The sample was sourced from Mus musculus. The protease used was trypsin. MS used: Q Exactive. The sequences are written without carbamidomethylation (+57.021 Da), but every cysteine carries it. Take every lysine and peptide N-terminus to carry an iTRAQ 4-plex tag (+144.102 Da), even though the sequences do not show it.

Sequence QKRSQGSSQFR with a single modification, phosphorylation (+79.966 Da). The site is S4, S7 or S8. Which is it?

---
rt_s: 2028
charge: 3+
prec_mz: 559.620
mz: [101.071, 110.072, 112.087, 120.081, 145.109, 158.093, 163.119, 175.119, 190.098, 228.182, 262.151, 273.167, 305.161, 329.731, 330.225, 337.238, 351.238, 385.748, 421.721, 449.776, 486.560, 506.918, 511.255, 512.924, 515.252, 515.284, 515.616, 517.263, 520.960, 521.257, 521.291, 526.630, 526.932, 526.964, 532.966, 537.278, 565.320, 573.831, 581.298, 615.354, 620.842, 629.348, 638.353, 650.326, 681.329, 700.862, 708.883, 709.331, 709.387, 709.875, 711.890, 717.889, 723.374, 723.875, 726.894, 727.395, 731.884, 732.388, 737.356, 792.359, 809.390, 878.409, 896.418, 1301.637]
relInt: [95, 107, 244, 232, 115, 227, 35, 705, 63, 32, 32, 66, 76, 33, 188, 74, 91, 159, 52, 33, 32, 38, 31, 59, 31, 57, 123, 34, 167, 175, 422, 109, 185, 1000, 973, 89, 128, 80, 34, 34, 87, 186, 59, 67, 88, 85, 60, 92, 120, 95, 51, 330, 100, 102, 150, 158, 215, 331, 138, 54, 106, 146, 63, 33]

QKRS(ph)QGSSQFR, modified at S4. Modification at S4 explains y6 at 681.329 and y7 at 809.390; modification at S7 does not. The ions y4 at 537.278, y6 at 681.329 and y7 at 809.390 fit S4 and not S8.

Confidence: very strong
Explained peaks: 101.071 -> imm(Q), 112.087 -> imm(R-NH3), 120.081 -> imm(F), 145.109 -> tag ion, 158.093 -> y1-NH3, 175.119 -> y1, 273.167 -> b1, 305.161 -> y2-NH3, 351.238 -> b3++, 385.748 -> b4-H3PO4++, 449.776 -> b5-H3PO4++, 526.964 -> parent-H3PO4+++, 537.278 -> y4, 565.320 -> b8-H3PO4++, 629.348 -> b9-H3PO4++, 681.329 -> y6, 792.359 -> y7-NH3, 809.390 -> y7, 878.409 -> y8-H3PO4